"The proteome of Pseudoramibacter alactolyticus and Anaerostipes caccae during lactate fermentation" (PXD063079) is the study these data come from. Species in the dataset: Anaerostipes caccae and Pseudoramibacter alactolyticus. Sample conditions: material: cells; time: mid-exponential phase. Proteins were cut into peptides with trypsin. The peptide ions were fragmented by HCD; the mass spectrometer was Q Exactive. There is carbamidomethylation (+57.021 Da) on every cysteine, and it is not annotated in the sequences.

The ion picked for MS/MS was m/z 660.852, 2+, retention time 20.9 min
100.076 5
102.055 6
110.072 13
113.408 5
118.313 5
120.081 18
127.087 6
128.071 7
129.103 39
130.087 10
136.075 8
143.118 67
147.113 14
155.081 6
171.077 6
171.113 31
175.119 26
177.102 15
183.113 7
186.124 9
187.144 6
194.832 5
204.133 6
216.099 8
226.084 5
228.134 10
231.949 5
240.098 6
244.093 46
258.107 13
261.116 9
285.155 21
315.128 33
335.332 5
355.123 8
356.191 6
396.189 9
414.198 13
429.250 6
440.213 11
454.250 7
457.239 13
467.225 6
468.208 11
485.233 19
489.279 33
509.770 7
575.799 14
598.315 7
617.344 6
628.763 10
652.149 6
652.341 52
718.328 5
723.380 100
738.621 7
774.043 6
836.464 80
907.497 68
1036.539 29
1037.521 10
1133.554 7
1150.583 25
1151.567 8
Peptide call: GINEAIAYGKER
Conf.: 0.99
Lower-ranked matches: n/a
Elemental formula: C57H93N17O19
Monoisotopic mass: 1319.6834 Da
Backbone bonds with an ion: 8 of 11
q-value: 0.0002
Protein match: Acyl-CoA dehydrogenase, C-terminal domain protein (ANACAC_01346, B0MCQ4)
Neutral mass: 1319.689 Da
Order not fixed by the main ion series: G1-I2, G9-E11
Peak assignments: 102.055 E immonium | 136.075 Y immonium | 143.118 a2+ | 171.113 b2+ | 175.119 y1+ | 186.124 int(GK) | 216.099 int(NE-CO) | 228.134 int(IN) | 244.093 int(NE) | 285.155 b3+ | 315.128 int(NEA) | 396.189 b4-H2O+ | 414.198 b4+ | 454.250 y8++ | 457.239 a5+ | 467.225 b5-H2O+ | 468.208 b5-NH3+ | 485.233 b5+ | 489.279 y4+ | 509.770 y9-H2O++ | 575.799 y10++ | 598.315 b6+ | 652.341 y5+ | 723.380 y6+ | 836.464 y7+ | 907.497 y8+ | 1036.539 y9+ | 1133.554 y10-NH3+ | 1150.583 y10+